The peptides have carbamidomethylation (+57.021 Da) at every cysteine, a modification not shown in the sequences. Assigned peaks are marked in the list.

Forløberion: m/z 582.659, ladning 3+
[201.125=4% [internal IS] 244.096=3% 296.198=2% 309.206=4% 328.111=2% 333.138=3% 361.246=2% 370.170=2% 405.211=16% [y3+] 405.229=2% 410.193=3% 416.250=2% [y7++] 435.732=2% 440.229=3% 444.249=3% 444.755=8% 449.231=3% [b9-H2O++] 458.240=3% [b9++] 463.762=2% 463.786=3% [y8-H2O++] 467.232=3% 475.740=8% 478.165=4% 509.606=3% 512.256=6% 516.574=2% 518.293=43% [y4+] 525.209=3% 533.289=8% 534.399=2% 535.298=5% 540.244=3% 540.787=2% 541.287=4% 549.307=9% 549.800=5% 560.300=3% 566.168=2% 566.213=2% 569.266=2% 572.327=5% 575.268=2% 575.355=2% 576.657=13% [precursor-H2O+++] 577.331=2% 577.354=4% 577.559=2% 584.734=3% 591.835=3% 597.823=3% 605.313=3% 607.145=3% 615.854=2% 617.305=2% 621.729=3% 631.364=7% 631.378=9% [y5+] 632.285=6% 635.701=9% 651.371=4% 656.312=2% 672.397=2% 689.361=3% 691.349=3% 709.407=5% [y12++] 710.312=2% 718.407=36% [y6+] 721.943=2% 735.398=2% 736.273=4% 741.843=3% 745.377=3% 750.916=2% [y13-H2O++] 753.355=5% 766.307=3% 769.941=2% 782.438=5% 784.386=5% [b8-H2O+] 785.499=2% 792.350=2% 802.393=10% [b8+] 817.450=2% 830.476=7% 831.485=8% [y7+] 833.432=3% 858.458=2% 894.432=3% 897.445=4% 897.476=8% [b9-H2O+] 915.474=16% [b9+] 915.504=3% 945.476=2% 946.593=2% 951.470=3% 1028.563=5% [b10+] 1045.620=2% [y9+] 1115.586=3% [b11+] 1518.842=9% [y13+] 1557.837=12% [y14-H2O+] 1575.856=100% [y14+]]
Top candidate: GIGTDEKTLISILTER
Reliability: high
Mods: none
Monoisotopic mass: 1744.9571 Da
Matched intensity: 55%
Bonds covered: 10 of 15
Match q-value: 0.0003
Protein match: Annexin A3 (ANXA3, Q3SWX7)
Species: Bos taurus
Order not shown by the fragments: G1-I2, D5-K7, T14-R16

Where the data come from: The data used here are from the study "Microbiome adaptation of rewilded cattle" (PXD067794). Material from Bos taurus was analysed. The study examines the gut microbiome of a herd of rewilded cattle foraging on forest plants, grasses and seaweeds, using metagenomics, metaproteomics and plant DNA sequencing. Faecal samples from one collection period were analysed by metaproteomics to see which forages are digested and how microbial functions look. The sample: material: feces; setting: rewilded free-ranging herd, forest and coastal foraging; extract: microbial cell protein, in-gel tryptic digest. The peptides come from proteins digested with trypsin. Run on timsTOF Pro.